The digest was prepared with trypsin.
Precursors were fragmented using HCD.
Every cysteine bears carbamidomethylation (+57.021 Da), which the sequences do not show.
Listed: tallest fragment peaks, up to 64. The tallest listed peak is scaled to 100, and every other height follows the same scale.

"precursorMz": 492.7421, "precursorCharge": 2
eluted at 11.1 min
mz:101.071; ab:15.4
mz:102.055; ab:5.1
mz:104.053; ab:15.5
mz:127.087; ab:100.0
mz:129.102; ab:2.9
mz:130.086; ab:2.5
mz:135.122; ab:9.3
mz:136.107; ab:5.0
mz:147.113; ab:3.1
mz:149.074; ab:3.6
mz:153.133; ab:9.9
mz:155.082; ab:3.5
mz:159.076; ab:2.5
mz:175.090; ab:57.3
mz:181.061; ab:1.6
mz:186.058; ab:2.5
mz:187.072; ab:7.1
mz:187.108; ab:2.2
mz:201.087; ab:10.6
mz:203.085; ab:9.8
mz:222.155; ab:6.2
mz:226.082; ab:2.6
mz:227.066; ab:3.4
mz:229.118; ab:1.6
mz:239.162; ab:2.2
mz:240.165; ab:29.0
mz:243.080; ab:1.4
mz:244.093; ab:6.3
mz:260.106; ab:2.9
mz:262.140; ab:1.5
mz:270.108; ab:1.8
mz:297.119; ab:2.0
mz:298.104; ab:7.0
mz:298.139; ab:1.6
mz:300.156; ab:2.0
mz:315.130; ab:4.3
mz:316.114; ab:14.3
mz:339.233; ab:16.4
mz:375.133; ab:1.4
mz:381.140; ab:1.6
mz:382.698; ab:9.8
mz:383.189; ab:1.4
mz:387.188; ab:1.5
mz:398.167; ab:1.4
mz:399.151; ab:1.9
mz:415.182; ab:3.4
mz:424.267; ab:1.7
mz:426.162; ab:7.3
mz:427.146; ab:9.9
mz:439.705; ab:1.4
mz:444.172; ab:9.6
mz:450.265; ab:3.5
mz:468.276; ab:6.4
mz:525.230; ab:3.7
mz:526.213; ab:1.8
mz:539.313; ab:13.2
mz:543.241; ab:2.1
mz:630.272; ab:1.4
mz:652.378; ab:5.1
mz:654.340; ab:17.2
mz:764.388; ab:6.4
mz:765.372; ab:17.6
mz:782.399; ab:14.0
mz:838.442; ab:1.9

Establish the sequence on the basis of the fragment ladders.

The precursor ion (m/z 492.7421, charge 2+) has a neutral mass of 983.470 Da.

The y ions, taken from the C-terminus, build up from water plus a proton (19.018):
y1 153.133: +134.115 = K(+6.02)
y2 240.165: +87.032 = S
y3 339.233: +99.068 = V
y4 468.276: +129.043 = E
y5 539.313: +71.037 = A
y6 654.340: +115.027 = D
y7 782.399: +128.059 = Q
Final y -> MH+: 202.08 = tentatively A + M, or D + S, or T + T, order unknown

Putting the steps together: <gap 202.08>QDAEVSK[Label:13C(6)]. This is not a full sequence.

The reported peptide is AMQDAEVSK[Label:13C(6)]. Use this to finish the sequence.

- AM: calculated 202.078, observed 202.08
Whole peptide: calculated 983.469 Da, measured 983.470.

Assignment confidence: very high, 99%
Fragment assignments: 175.090 = a2, 240.165 = y2, 765.372 = y7-NH3, 654.340 = y6, 339.233 = y3, 104.053 = imm(M), 101.071 = imm(Q), 316.114 = internal DAE, 782.399 = y7, 539.313 = y5, 201.087 = internal AE, 153.133 = y1, 203.085 = b2, 382.698 = y7-H2O++, 444.172 = internal QDAE, 135.122 = y1-H2O, 187.072 = internal DA, 298.104 = internal DAE-H2O, 468.276 = y4, 764.388 = y7-H2O, 244.093 = internal QD, 222.155 = y2-H2O, 102.055 = imm(E), 136.107 = y1-NH3, 315.130 = internal QDA, 450.265 = y4-H2O, 415.182 = internal DAEV, 260.106 = internal MQ, 159.076 = internal DA-CO, 187.108 = internal VS, 300.156 = internal AEV, 229.118 = internal EV, 387.188 = internal AEVS, 383.189 = y7-NH3++, 375.133 = internal MQD